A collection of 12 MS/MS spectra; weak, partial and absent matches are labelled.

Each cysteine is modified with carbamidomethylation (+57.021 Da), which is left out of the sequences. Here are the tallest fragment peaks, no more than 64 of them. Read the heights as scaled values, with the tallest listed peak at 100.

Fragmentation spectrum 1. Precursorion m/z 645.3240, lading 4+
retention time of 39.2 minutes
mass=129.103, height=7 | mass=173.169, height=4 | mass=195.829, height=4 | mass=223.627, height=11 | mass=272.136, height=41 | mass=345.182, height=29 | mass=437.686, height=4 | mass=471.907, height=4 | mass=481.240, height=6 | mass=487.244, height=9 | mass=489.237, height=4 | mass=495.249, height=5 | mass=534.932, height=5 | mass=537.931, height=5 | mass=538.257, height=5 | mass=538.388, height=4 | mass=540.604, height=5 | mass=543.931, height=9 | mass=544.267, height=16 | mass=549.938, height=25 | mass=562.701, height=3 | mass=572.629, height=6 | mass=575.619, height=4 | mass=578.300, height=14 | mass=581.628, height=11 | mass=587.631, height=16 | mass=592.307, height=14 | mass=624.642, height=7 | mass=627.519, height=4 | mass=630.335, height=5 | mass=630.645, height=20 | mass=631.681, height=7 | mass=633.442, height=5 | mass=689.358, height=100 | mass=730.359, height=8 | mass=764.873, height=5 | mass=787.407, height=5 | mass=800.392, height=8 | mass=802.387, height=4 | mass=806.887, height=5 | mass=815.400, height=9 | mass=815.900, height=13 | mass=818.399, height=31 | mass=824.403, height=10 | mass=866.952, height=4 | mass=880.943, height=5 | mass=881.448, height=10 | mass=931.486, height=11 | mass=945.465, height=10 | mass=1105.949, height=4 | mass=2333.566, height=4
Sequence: DRRN[+0.9840]ESDKKSIESTIEPSSRTAA
Probability correct: 0.60
Next best: DRR[+0.9840]NESDKKSIESTIEPSSRTAA 0.20
Localization is not certain.
What each peak is (best match): {"b2": 272.136, "y7++": 345.182, "b7++": 437.686, "b12+++": 487.244, "b14+++": 549.938, "b15+++": 587.631, "y6": 592.307, "b16+++": 630.645, "y7": 689.358, "b12++": 730.359, "b13-H2O++": 764.873, "y8-H2O": 800.392, "b14-H2O++": 815.400, "b14-H2O++ isotope": 815.900, "y8": 818.399, "b14++": 824.403, "b15++": 880.943, "b15++ isotope": 881.448, "y9": 931.486, "b16++": 945.465}

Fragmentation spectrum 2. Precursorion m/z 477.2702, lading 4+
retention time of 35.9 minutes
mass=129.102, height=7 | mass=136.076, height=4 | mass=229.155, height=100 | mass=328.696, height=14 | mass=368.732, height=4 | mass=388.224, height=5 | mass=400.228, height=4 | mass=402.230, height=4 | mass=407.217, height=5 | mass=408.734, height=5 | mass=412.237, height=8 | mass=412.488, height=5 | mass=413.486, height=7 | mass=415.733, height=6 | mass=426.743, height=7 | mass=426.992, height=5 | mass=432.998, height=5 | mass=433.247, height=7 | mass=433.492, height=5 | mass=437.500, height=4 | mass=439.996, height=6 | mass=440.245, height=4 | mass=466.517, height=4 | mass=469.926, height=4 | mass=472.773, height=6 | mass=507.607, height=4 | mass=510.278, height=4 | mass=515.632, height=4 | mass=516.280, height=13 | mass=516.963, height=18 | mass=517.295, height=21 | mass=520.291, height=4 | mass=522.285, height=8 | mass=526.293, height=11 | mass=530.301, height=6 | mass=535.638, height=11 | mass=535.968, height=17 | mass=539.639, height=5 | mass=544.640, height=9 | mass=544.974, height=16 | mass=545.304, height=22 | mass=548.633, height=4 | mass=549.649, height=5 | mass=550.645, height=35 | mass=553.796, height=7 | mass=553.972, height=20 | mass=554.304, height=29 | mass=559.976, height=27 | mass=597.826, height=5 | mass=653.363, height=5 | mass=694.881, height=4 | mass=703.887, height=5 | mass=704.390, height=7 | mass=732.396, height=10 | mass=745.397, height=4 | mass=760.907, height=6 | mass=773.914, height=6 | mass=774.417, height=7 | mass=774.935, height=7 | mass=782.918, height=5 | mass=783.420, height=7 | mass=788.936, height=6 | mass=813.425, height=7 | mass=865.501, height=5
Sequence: DRKANVEHRAKTGLTPL
Probability correct: 0.99
Mods: none; Cleavages seen: 8 of 16; Protein match: Ankyrin repeat domain-containing protein 17 isoform X1 (LOC113496677, A0A7E5VUF2)
What each peak is: {"y2": 229.155, "b3": 400.228, "b7++": 407.217, "p-H2O++++": 472.773, "b14+++": 526.293, "b9++": 553.796, "b15+++": 559.976, "b11++": 653.363, "b12-H2O++": 694.881, "b12++": 703.887, "b12++ isotope": 704.390, "b13++": 732.396, "b14++": 788.936, "b7": 813.425}

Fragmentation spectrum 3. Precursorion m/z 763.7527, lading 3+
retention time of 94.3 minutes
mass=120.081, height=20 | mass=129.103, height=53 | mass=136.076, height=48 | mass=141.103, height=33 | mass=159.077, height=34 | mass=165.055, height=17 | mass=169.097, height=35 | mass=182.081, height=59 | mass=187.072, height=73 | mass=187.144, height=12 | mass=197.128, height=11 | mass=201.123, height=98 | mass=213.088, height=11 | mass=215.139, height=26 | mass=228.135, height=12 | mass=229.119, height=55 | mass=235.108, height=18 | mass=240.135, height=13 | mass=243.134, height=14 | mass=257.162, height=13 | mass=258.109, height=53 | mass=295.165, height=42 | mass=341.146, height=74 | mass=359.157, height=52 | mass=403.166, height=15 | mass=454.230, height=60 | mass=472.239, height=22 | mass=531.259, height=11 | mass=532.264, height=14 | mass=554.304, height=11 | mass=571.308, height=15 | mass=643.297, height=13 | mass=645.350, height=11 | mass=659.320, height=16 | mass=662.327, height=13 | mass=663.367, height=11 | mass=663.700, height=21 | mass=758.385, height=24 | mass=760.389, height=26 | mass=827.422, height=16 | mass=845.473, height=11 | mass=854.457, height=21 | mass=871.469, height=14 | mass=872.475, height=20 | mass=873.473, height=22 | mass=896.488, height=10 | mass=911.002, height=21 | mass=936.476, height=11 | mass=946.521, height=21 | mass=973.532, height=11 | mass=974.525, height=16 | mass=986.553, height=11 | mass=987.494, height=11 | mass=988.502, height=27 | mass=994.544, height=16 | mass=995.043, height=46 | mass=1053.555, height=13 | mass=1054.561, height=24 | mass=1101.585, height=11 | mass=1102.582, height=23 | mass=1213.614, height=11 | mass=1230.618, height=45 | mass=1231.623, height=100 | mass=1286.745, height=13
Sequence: DLAPALQEYGIVARKPHYFV via the M+2 peak
Probability correct: 0.60
Next best: DLAPALQ[+0.9840]EYGIVARKPHYFV via the M+1 peak 0.10
The 1 Da shift has two readings: isotope or deamidation.
What each peak is (best match): {"imm F": 120.081, "imm Y": 136.076, "a2": 201.123, "b2": 229.119, "y5": 662.327, "y17+++": 663.367, "y17+++ isotope": 663.700, "y7": 946.521, "y17++": 994.544, "y17++ isotope": 995.043, "y11": 1286.745}

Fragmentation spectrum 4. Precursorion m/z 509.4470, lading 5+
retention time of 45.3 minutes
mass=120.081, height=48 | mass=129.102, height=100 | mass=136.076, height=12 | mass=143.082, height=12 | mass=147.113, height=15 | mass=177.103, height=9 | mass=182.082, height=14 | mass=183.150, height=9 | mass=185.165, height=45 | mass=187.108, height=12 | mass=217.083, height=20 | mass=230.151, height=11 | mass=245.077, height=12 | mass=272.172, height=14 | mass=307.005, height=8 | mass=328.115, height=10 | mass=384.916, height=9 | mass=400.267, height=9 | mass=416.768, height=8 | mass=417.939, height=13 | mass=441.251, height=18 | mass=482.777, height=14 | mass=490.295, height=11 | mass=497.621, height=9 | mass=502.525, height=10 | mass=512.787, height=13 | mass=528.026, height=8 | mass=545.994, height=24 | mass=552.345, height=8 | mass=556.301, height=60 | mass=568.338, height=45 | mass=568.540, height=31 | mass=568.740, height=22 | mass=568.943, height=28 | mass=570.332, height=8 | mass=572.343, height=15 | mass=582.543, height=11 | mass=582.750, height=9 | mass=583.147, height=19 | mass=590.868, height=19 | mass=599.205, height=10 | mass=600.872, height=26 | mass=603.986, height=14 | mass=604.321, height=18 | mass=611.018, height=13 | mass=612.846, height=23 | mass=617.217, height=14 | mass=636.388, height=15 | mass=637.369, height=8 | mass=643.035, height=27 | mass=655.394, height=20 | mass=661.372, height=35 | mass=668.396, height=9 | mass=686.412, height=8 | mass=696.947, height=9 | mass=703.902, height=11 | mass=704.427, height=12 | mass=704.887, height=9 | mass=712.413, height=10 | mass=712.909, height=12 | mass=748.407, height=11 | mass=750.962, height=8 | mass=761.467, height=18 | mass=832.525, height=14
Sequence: DENGNSVQGFSSPLSGSSQHKKPR
Probability correct: 0.90
Mods: none; Cleavages seen: 10 of 23
What each peak is: {"imm F": 120.081, "a2": 217.083, "b2": 245.077, "y2": 272.172, "y3": 400.267, "y12+++": 441.251, "y9++": 512.787, "y10++": 556.301, "b6-H2O": 599.205, "y11++": 612.846, "b6": 617.217, "y12++": 661.372, "y13++": 704.887, "y14++": 748.407}

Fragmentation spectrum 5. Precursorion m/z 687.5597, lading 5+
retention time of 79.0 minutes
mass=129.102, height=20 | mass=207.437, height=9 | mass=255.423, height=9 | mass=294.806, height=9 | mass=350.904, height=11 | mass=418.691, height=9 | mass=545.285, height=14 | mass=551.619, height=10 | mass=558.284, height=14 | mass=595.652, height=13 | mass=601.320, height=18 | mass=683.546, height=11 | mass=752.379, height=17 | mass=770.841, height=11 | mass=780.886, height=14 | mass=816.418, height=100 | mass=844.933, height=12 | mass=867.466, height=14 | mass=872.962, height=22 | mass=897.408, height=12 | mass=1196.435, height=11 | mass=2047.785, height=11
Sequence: DRRYVYHVAAGSQGKIPQERGAWDVIRGTF via the M+1 peak
Probability correct: 0.60
What each peak is: {"b8++": 545.285, "b16+++": 601.320, "b13++": 752.379, "b14++": 780.886, "y14++": 816.418, "b15++": 844.933, "y15++": 872.962}

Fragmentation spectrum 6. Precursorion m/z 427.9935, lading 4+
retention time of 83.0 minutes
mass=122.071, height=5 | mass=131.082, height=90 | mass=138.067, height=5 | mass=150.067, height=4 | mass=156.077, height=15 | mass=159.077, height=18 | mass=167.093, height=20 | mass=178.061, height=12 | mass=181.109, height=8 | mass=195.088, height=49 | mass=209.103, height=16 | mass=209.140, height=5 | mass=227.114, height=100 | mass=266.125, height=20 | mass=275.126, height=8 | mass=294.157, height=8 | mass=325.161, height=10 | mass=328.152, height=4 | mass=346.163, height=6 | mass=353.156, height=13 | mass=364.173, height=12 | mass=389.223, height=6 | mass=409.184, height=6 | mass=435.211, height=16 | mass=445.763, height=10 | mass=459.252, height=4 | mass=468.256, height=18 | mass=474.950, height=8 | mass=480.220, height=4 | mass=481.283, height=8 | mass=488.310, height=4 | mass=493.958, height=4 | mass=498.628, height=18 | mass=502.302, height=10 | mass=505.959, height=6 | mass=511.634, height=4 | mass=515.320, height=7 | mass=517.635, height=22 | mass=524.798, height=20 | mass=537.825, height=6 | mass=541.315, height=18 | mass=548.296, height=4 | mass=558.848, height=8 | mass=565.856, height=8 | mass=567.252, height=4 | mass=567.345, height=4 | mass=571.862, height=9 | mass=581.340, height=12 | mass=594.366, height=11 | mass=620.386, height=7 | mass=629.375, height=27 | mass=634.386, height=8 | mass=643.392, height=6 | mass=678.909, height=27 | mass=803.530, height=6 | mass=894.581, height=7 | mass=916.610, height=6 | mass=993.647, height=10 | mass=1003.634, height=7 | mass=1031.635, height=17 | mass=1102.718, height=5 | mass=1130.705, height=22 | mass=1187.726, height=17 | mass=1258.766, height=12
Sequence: SAGHVDIVRLLIAHHA
Probability correct: 0.99
Mods: none; Cleavages seen: 13 of 15; Protein match: Ankyrin repeat domain-containing protein 17 isoform X1 (LOC113496677, A0A7E5VUF2)
What each peak is: {"a2": 131.082, "b2": 159.077, "int(GH-CO)": 167.093, "int(GH)": 195.088, "y2-H2O": 209.103, "y2": 227.114, "int(AGH)": 266.125, "b6-H2O++": 275.126, "int(GHV)": 294.157, "a4": 325.161, "y3-H2O": 346.163, "b4": 353.156, "y3": 364.173, "int(GHVD)": 409.184, "y4": 435.211, "b9-H2O++": 459.252, "b9++": 468.256, "y13+++": 498.628, "y9++": 515.320, "y14+++": 517.635, "b10++": 524.798, "y15+++": 541.315, "y5": 548.296, "b6": 567.252, "y10++": 571.862, "b11++": 581.340, "y11++": 629.375, "y12++": 678.909}

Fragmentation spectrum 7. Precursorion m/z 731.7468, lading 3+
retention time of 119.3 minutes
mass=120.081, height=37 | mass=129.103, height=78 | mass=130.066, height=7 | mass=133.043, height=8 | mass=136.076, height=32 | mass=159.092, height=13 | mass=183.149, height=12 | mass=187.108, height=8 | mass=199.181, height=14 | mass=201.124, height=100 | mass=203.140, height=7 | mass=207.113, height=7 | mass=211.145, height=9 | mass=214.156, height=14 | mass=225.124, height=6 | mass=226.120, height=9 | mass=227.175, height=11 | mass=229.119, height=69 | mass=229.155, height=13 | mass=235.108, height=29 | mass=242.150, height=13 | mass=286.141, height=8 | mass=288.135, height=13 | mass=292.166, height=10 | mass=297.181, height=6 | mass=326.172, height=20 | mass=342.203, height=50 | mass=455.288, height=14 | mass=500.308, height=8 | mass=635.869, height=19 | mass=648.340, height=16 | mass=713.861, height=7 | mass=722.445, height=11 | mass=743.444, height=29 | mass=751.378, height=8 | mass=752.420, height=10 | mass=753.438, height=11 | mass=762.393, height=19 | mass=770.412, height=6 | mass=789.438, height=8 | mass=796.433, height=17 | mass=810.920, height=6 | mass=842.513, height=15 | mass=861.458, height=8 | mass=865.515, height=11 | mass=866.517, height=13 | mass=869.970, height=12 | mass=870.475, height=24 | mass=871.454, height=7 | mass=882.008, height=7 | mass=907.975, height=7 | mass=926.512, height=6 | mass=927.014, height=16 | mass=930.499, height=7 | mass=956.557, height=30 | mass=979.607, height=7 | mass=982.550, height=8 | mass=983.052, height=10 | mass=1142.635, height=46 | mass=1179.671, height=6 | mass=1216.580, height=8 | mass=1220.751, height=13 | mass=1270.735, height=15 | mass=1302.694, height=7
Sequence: DILLFSAYKWNVSRPSLLA
Probability correct: 0.90
Mods: none; Cleavages seen: 11 of 18; Protein match: Pre-mRNA-processing-splicing factor 8 (LOC113502029, A0A7E5WFK0)
What each peak is: {"imm F": 120.081, "imm Y": 136.076, "imm W": 159.092, "int(VS)": 187.108, "int(IL-CO)": 199.181, "a2": 201.124, "y2": 203.140, "int(FS-CO)": 207.113, "int(IL)": 227.175, "b2": 229.119, "int(FS)": 235.108, "int(YK)": 292.166, "b3": 342.203, "b4": 455.288, "y5": 500.308, "y11++": 635.869, "y7": 743.444, "y14++": 796.433, "y8": 842.513, "y15-NH3++": 861.458, "y15++": 869.970, "y15++ isotope": 870.475, "y16++": 926.512, "b16-H2O++": 930.499, "y9": 956.557, "y17++": 983.052, "y10": 1142.635, "y11": 1270.735}

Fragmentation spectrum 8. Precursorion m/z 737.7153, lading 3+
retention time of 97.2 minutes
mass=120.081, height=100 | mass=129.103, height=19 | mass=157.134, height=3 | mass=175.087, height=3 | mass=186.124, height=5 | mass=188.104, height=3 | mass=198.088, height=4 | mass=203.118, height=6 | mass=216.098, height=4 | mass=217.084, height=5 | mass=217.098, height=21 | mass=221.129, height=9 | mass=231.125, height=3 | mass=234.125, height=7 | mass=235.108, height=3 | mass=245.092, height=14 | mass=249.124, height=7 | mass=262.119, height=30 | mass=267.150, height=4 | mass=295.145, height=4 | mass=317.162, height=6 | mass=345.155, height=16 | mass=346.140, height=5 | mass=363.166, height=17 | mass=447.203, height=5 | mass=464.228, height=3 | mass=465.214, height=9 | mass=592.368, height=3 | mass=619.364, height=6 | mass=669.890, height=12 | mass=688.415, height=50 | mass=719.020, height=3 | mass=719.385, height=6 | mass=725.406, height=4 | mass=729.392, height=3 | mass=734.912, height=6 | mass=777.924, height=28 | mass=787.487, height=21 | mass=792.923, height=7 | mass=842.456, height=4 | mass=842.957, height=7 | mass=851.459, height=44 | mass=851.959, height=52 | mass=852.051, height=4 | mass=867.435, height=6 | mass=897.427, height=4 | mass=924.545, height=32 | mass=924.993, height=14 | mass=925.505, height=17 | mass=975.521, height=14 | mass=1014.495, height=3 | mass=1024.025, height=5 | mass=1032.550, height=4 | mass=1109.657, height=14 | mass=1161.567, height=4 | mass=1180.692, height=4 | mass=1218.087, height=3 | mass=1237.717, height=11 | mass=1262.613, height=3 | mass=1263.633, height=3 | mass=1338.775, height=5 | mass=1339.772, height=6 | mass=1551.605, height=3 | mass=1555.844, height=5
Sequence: FNTFFSETGAGKHVPRAVFV
Probability correct: 0.99
Mods: none; Cleavages seen: 12 of 19
What each peak is: {"imm F": 120.081, "int(GK)": 186.124, "int(NT-CO)": 188.104, "int(NT-H2O)": 198.088, "int(NT)": 216.098, "int(SE)": 217.084, "int(FS-H2O)": 217.098, "int(TF-CO)": 221.129, "a2": 234.125, "int(FS)": 235.108, "b2-NH3": 245.092, "int(TF)": 249.124, "b2": 262.119, "int(FF-CO)": 267.150, "int(FF)": 295.145, "b3-H2O": 345.155, "b3-NH3": 346.140, "b3": 363.166, "y12++": 619.364, "y13++": 669.890, "y6": 688.415, "y14-H2O++": 725.406, "y15++": 777.924, "y7": 787.487, "y16-H2O++": 842.456, "y16-NH3++": 842.957, "y16++": 851.459, "y16++ isotope": 851.959, "y8": 924.545, "y17++": 924.993, "y18++": 975.521, "y19-NH3++": 1024.025, "y19++": 1032.550, "y10": 1109.657, "y11": 1180.692, "y12": 1237.717, "y13": 1338.775, "y13 isotope": 1339.772}

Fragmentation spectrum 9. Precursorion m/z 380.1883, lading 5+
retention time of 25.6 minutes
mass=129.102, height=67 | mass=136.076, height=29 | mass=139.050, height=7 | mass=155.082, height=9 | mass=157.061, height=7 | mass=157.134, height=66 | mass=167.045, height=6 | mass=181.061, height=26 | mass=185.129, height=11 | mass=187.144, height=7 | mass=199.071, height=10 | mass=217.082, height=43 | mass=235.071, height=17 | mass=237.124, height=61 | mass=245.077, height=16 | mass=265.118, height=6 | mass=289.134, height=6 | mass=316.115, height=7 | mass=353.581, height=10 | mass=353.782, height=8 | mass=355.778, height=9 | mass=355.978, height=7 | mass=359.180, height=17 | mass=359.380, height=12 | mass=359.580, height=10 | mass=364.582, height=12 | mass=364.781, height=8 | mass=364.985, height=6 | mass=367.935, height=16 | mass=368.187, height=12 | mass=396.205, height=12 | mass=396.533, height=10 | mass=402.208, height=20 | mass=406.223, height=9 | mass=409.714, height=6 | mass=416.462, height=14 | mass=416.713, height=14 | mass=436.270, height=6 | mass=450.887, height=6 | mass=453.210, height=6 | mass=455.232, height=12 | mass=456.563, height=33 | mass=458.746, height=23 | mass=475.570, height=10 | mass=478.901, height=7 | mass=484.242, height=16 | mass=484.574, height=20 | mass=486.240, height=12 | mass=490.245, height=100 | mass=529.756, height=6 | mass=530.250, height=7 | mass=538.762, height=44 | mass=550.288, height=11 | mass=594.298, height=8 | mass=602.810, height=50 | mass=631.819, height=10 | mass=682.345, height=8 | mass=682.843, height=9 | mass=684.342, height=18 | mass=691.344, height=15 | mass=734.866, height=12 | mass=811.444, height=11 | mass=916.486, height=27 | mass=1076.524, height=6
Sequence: DEAITYKCPKDREGKS
Probability correct: 0.99
Mods: only the fixed ones; Cleavages seen: 8 of 15
What each peak is: {"imm Y": 136.076, "int(AI-CO)": 157.134, "int(AI)": 185.129, "a2": 217.082, "int(TY-CO)": 237.124, "b2": 245.077, "int(TY)": 265.118, "int(KC)": 289.134, "b3": 316.115, "y10+++": 402.208, "y11+++": 456.563, "y8++": 458.746, "y12+++": 490.245, "y9-H2O++": 529.756, "b5": 530.250, "y9++": 538.762, "y10-NH3++": 594.298, "y10++": 602.810, "y11++": 684.342, "y6": 691.344, "y12++": 734.866, "y8": 916.486, "y9": 1076.524}

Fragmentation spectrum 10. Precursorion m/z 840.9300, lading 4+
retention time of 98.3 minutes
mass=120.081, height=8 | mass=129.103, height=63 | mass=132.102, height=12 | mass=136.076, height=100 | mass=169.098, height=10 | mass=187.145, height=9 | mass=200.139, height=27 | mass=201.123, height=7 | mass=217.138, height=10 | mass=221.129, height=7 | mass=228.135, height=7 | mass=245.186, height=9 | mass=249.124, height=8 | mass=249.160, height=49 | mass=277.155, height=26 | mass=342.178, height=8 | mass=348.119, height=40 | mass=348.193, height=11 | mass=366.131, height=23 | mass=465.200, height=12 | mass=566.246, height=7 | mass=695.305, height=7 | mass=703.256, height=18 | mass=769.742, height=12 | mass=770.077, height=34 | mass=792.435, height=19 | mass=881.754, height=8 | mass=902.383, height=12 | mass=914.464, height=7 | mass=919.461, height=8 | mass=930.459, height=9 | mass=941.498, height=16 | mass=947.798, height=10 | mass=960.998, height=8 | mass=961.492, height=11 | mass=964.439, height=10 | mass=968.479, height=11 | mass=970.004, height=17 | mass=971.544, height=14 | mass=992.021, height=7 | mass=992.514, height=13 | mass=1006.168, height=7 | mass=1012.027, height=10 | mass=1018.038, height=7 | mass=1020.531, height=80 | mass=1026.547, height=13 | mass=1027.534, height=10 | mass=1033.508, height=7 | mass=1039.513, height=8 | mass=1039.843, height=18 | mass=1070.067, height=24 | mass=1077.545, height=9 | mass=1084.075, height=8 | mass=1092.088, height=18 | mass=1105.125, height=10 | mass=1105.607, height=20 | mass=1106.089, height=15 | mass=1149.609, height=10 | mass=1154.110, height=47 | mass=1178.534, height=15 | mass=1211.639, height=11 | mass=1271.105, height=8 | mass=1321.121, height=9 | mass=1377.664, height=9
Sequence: DSYVTFLNNPAVGTGGLAAAVARRS[+79.9663]PPPRPASA
Probability correct: 0.60
What each peak is: {"imm F": 120.081, "imm Y": 136.076, "int(PA)": 169.098, "int(LN-CO)": 200.139, "int(VT)": 201.123, "int(TF-CO)": 221.129, "int(LN)": 228.135, "int(TF)": 249.124, "int(LNN)": 342.178, "b3-H2O": 348.119, "y7++": 348.193, "b3": 366.131, "b4": 465.200, "b5": 566.246, "b6-H2O": 695.305, "y24+++": 769.742, "y8": 792.435, "y19++": 941.498, "y21-H3PO4++": 971.544, "y20++": 992.021, "y21-NH3++": 1012.027, "y21++": 1020.531, "y22++": 1070.067, "y24-H3PO4++": 1105.125, "y24++": 1154.110}

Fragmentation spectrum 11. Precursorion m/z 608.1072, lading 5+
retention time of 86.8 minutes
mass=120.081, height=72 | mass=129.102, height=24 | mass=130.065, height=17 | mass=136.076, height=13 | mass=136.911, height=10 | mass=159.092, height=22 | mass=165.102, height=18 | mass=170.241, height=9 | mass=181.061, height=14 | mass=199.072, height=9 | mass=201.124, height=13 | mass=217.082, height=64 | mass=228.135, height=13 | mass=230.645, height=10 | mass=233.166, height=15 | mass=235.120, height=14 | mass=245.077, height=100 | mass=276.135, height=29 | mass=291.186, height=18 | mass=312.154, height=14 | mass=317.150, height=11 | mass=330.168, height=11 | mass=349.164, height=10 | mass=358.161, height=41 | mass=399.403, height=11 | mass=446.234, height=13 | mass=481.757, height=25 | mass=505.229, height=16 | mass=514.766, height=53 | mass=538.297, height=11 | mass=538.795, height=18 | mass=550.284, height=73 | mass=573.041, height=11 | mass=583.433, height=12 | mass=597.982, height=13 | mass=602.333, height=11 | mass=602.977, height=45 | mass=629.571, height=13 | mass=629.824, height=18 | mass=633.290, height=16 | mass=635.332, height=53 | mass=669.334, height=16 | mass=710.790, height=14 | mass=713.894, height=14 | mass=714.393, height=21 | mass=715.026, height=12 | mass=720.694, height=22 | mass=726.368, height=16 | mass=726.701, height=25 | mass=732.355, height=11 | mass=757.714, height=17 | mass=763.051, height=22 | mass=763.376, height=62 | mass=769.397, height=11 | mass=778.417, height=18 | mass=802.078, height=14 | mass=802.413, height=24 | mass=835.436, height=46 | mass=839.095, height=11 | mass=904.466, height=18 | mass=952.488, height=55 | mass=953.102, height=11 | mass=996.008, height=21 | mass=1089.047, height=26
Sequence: DEIFQVQWSPHNETILASSGTDRRLH
Probability correct: 0.99
Mods: none; Cleavages seen: 15 of 25; Protein match: Probable histone-binding protein Caf1 (LOC113509042, A0A7E5X604)
What each peak is: {"imm F": 120.081, "imm W": 159.092, "a2": 217.082, "int(QV)": 228.135, "int(PH)": 235.120, "b2": 245.077, "int(FQ)": 276.135, "y4++": 291.186, "a3": 330.168, "int(PHN)": 349.164, "b3": 358.161, "b4": 505.229, "y9++": 514.766, "y10++": 550.284, "y16+++": 602.977, "b5": 633.290, "y17+++": 635.332, "y13++": 713.894, "y13++ isotope": 714.393, "y19+++": 726.368, "y19+++ isotope": 726.701, "b6": 732.355, "y14++": 778.417, "y21+++": 802.078, "y21+++ isotope": 802.413, "y15++": 835.436, "y17++": 952.488, "y18++": 996.008, "y19++": 1089.047}

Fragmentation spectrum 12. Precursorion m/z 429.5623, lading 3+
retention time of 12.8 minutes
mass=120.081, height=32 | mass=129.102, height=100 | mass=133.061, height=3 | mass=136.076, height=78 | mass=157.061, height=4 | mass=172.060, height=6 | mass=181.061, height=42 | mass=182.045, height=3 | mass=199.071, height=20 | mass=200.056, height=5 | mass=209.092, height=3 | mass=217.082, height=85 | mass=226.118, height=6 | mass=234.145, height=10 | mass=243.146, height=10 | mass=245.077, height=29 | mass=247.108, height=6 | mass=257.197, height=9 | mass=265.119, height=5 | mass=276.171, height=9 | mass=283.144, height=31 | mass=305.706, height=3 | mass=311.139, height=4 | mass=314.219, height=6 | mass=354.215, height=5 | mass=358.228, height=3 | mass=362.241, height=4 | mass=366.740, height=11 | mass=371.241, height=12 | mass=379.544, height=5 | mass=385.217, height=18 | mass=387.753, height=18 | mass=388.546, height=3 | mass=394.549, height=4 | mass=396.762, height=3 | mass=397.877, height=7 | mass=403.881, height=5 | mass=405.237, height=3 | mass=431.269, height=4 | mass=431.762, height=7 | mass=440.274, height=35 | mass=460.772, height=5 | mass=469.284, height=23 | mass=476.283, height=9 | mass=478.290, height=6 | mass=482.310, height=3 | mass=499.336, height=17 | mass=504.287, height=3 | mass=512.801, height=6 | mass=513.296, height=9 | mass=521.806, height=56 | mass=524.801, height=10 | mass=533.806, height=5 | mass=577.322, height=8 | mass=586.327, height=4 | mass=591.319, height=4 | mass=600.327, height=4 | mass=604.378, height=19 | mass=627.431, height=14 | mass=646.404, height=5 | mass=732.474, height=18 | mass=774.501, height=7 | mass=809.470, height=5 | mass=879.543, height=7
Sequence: DEYFKKNKKS
Probability correct: 0.99
Mods: none; Cleavages seen: 9 of 9; Protein match: Large ribosomal subunit protein eL6 (LOC113503104, A0A7E5WJ27)
What each peak is: {"imm F": 120.081, "imm Y": 136.076, "a2": 217.082, "y2": 234.145, "int(KN)": 243.146, "b2": 245.077, "int(KK)": 257.197, "int(FK)": 276.171, "int(YF-CO)": 283.144, "int(YF)": 311.139, "y6-NH3++": 358.228, "y3": 362.241, "y6++": 366.740, "int(KKN)": 371.241, "y7-H2O++": 431.269, "y7-NH3++": 431.762, "y7++": 440.274, "y4": 476.283, "int(KKNK)": 499.336, "y8-H2O++": 512.801, "y8-NH3++": 513.296, "y8++": 521.806, "y9-H2O++": 577.322, "y9++": 586.327, "b9++": 591.319, "y5": 604.378, "y6": 732.474, "y7": 879.543}

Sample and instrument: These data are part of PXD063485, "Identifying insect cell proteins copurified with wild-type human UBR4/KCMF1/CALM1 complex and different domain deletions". Species of origin: Trichoplusia ni. Sample conditions: strain: High Five cells; material: purified recombinant human UBR4/KCMF1/CALM1 complex with copurified insect proteins; extract: HisTrap affinity and size-exclusion purification. Peptides were generated by digestion with Asp-N. Acquired on Orbitrap Exploris 480 with HCD.